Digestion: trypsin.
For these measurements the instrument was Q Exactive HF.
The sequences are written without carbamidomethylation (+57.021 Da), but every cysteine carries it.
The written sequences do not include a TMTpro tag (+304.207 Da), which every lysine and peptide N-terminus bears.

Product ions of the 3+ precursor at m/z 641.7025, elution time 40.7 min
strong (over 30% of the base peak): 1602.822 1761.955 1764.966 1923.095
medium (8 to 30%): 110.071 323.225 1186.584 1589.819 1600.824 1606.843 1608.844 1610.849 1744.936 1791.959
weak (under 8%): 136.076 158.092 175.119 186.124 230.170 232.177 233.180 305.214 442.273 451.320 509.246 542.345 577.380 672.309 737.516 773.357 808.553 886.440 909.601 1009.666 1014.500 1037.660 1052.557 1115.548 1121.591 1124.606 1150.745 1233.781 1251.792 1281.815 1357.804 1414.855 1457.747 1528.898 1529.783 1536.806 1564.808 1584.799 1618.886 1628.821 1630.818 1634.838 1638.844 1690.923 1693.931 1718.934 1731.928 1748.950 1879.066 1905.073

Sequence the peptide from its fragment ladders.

The precursor is at m/z 641.7025, its charge is 3+, and its neutral mass is 1922.086 Da.

y series from the C-terminal end, starting value H2O + H+ (19.018):
y1 175.119: +156.101 = R
y? 509.246: +334.127 = an open gap
y? 672.309: +163.063 = Y
y? 773.357: +101.048 = T
y? 886.440: +113.083 = L/I
y? 1014.500: +128.060 = Q
y? 1115.548: +101.048 = T
y? 1186.584: +71.036 = A
From the last y ion up to MH+: 736.51 = K(+304.21) with the terminal +304.21

b series | from N-terminus | start H+ (1.007):
b1 737.516: +736.509 = K(+304.21) with the terminal +304.21
b2 808.553: +71.037 = A
b3 909.601: +101.048 = T
b4 1037.660: +128.059 = Q
b5 1150.745: +113.085 = L/I
b6 1251.792: +101.047 = T
b7 1414.855: +163.063 = Y
b8 1528.898: +114.043 = N
Delta mass, final b ion to full peptide (MH+ minus water): 376.18 = an open gap

Between the cleavages of b 1528.898 and y 175.119, by the precursor mass: 220.08 = a gap that fits G + Y (order open)

Partial sequence: KATQLTYN[220.08 Da]R. Mass does not tell L from I, so L stands for either.

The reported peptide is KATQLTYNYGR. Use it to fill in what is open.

YG accounts for the 220.08 gap (calc. 220.085).
Its calculated mass is 1922.087 Da, and the precursor gives 1922.086.

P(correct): 99%
Annotated peaks: 1923.10 parent | 1186.58 y_10 | 1115.55 y_9 | 773.36 y_6 | 175.12 y_1 | 1037.66 b_4 | 886.44 y_7 | 1150.75 b_5 | 1251.79 b_6 | 1528.90 b_8 | 305.21 cleaved tag | 136.08 immonium Y | 1014.50 y_8 | 672.31 y_5 | 1233.78 b_6-H2O | 737.52 b_1 | 1414.86 b_7 | 909.60 b_3 | 509.25 y_4 | 808.55 b_2 | 1009.67 a_4 | 158.09 y_1-NH3